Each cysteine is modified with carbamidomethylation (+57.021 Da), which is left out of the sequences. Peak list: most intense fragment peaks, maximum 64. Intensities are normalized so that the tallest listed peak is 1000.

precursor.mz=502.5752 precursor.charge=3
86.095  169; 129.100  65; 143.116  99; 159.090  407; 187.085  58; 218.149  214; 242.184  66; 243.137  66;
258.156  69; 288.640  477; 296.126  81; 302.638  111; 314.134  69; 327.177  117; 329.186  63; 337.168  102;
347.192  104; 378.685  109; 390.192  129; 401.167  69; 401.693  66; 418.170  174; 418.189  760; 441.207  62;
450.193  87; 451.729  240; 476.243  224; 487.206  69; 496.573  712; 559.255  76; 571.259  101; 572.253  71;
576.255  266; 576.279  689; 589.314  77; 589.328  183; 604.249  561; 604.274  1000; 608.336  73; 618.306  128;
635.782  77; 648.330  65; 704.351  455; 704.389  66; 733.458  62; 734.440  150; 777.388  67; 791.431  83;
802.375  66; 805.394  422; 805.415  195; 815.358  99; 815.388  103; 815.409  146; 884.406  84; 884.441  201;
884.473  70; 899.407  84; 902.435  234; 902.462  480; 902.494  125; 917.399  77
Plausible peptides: {"RTCWPTDLEEAK": "99%"}
PTMs: only the fixed ones
Molecular formula: C64H100N18O22S
Error: +3.8 ppm
Share of listed intensity explained: 55%
Bonds covered: 9 of 11
Source protein: Exportin-5 (XPO5, Q9HAV4)
Protein's organism: Homo sapiens
Peak annotations:
218.149 y2 +AK
347.192 y3 +E
476.243 y4 +E
589.314 y5 +L
704.351 y6 +D
805.394 y7 +T
902.435 y8 +P
451.729 y8++
258.156 b2 +RT
418.189 b3 +C
604.274 b4 +W
302.638 b4++
802.375 b6 +PT
401.693 b6++
917.399 b7 +D
329.186 y3-H2O
884.441 y8-H2O
401.167 b3-NH3
450.193 b7-H2O++
571.259 b9-H2O++
635.782 b10-H2O++
390.192 a3
496.573 precursor-H2O+++
243.137 internal LE
296.126 internal PTD-H2O
314.134 internal PTD
487.206 internal DLEE
86.095 immonium L/I
159.090 immonium W

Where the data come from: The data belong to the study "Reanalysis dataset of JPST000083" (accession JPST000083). The origin of the sample is Homo sapiens. Digest: trypsin. Mass spectrometer used: TripleTOF 5600.